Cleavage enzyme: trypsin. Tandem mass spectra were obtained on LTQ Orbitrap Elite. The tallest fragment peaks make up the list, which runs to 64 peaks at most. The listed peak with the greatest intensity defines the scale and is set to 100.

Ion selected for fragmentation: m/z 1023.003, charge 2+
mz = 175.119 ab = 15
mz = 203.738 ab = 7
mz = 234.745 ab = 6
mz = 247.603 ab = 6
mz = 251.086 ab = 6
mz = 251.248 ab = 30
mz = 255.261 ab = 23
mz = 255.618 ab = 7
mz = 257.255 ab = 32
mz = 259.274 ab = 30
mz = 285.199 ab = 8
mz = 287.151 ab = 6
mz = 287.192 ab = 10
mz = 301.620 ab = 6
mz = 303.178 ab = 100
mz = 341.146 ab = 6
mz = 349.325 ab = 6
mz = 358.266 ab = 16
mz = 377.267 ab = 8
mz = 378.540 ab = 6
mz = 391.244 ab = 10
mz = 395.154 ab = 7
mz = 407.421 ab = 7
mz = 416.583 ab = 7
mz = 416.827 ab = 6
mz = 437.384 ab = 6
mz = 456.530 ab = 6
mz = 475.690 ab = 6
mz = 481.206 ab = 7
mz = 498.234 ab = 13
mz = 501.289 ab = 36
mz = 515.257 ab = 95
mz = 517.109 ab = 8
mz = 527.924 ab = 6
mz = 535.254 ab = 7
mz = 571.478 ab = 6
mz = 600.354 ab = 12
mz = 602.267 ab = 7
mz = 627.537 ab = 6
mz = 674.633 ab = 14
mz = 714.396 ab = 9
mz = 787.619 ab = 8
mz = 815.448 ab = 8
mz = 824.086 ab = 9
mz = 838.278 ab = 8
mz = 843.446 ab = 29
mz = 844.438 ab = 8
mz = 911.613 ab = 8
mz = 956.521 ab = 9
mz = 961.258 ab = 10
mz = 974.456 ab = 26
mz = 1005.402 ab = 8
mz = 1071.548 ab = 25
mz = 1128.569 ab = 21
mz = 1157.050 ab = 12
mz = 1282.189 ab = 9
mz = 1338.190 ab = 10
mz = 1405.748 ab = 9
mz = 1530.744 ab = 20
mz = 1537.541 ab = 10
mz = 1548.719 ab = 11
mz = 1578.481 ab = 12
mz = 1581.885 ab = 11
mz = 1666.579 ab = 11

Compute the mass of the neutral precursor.
The value is 2043.991 Da, the product of (m/z − 1.00728) and 2.

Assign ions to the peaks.
175.119 → y1 +R
303.178 → y2 +Q
515.257 → y4 +PD
974.456 → y9
287.192 → b1 +(tmt)-G
501.289 → b3 +VD
600.354 → b4 +V
714.396 → b5 +N
843.446 → b6 +E
956.521 → b7 +L
1071.548 → b8 +N(deam)
1128.569 → b9 +G
1530.744 → b13
498.234 → y4-NH3
358.266 → a2
815.448 → a6
341.146 → int(PDQ)

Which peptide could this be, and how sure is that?
(tmt)-GVDVNELN(deam)GISSDPDQR - confident